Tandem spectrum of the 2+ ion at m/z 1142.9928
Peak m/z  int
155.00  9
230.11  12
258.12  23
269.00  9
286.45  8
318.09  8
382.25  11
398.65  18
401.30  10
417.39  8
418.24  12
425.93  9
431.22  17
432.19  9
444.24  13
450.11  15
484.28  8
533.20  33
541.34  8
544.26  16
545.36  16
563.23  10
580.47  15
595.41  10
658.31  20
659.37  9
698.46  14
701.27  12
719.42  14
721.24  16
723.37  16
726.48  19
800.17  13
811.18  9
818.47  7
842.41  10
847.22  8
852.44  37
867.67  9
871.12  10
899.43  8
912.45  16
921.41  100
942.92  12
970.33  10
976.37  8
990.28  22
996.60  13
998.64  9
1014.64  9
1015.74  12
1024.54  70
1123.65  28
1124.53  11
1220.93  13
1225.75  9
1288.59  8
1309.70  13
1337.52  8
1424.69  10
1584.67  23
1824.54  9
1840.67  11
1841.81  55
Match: VGTGEPC(cam)C(cam)DWVGDEGAGHFVK(+8)
Estimated confidence: 99%
Also possible: none in contention
Modified residues: carbamidomethylation on C7, carbamidomethylation on C8 and a heavy SILAC label on K21
Formula: C91[13C]6H141N25[15N]2O33S2
Calculated mass: 2283.9769 Da
Precursor mass error: -2.5 ppm
Protein match: 6-phosphogluconate dehydrogenase, decarboxylating (PGD, P52209)
Organism: Homo sapiens
Order not fixed by the main ion series: V1-T3, G4-E5, G12-D13, G15-A16, G17-H18, F19-K21
Matched peaks:
230.11  a3
258.12  b3
401.30  y3
444.24  b5
541.34  b6
595.41  y5
701.27  b7
723.37  y7
852.44  y8
912.45  y16-H2O^2
921.41  y16^2
942.92  b18^2
976.37  b9
1014.64  y18^2
1024.54  y10
1123.65  y11
1124.53  y11 13C
1309.70  y12
1424.69  y13
1584.67  y14
1841.81  y16

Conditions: Derived from Homo sapiens. Sample conditions: strain: HEK293 Flp-In T-REx; material: whole cell lysate; medium: SILAC DMEM high glucose with 10% dialyzed FBS; time: 72 h after siRNA transfection; silac mix: TRABD siRNA versus non-targeting siRNA. Proteolytic enzyme: trypsin. MS2 spectra: HCD, acquired on Orbitrap Ascend. Fragment m/z values are accurate only to about 0.5.